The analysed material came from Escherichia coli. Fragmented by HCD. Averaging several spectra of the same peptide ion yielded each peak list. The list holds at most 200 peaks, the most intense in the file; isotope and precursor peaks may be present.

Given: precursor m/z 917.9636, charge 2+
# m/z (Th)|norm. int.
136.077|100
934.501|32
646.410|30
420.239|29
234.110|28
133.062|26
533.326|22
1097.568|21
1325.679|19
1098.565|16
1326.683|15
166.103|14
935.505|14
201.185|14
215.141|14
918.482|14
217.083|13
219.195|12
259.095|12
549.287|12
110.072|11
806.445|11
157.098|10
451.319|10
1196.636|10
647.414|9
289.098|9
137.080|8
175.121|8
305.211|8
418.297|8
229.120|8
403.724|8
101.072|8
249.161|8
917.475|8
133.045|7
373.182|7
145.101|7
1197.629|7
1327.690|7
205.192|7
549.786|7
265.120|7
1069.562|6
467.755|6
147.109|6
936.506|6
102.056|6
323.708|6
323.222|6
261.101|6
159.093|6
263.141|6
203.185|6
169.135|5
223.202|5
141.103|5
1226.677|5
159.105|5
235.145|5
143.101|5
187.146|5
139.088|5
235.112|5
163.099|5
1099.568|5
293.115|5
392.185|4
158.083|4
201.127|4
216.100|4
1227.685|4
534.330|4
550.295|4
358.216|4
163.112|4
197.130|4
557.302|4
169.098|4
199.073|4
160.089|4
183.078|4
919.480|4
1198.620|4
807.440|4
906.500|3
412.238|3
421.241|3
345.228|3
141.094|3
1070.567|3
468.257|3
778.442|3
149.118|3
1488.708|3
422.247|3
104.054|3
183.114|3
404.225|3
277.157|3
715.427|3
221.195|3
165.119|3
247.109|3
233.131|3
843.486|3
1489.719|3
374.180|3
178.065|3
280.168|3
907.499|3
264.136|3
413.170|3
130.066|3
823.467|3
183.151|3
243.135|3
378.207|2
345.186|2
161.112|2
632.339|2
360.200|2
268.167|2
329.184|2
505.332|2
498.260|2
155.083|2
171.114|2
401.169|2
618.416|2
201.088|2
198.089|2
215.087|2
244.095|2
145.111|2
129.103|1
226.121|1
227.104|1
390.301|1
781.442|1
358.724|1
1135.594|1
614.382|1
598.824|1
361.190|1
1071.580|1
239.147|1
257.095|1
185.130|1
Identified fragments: 133.062 (y1); 234.110 (y2); 420.239 (b1); 533.326 (b2); 646.410 (b3); 806.445 (b4); 934.501 (b5); 1097.568 (b6); 1196.636 (b7); 1325.679 (b8); 216.100 (y2-H2O); 217.083 (y2-NH3); 329.184 (y3-H2O); 505.332 (a2); 618.416 (a3); 778.442 (a4); 906.500 (a5); 1069.562 (a6); 187.146 (internal-IT-CO); 197.130 (internal-IT-H2O); 201.127 (internal-VE-CO); 215.141 (internal-IT); 229.120 (internal-VE); 235.145 (internal-YV-CO); 249.161 (internal-YI-CO); 261.101 (internal-C(cam)Q-CO); 263.141 (internal-YV); 265.120 (internal-EY-CO); 277.157 (internal-YI); 289.098 (internal-C(cam)Q); 293.115 (internal-EY); 360.200 (internal-YIT-H2O); 374.180 (internal-YVE-H2O); 378.207 (internal-YIT); 392.185 (internal-YVE); 101.072 (Q immonium); 102.056 (E immonium); 133.045 (C(cam) immonium); 136.077 (Y immonium); 305.211 (cleaved tag); 137.080 (Y immonium isotope); 235.112 (y2 isotope); 421.241 (b1 isotope); 534.330 (b2 isotope); 647.414 (b3 isotope); 807.440 (b4 isotope); 907.499 (a5 isotope); 935.505 (b5 isotope); 936.506 (b5 2nd isotope); 1070.567 (a6 isotope); 1071.580 (a6 2nd isotope); 1098.565 (b6 isotope); 1099.568 (b6 2nd isotope); 1197.629 (b7 isotope); 1198.620 (b7 2nd isotope); 1326.683 (b8 isotope); 1327.690 (b8 2nd isotope)
Likeliest peptide: (itraq8)-DILC(cam)QYVEYITN
Reliability: 0.99
Molecular formula: C75[13C]7H127N18[15N]O26S | Calculated monoisotopic mass: 1833.9126 Da | Intensity explained: 60% | Bonds covered: 10 of 11 | Source protein: Ribonucleoside-diphosphate reductase 1 subunit beta (nrdB, P69924) | Position in protein: 303-314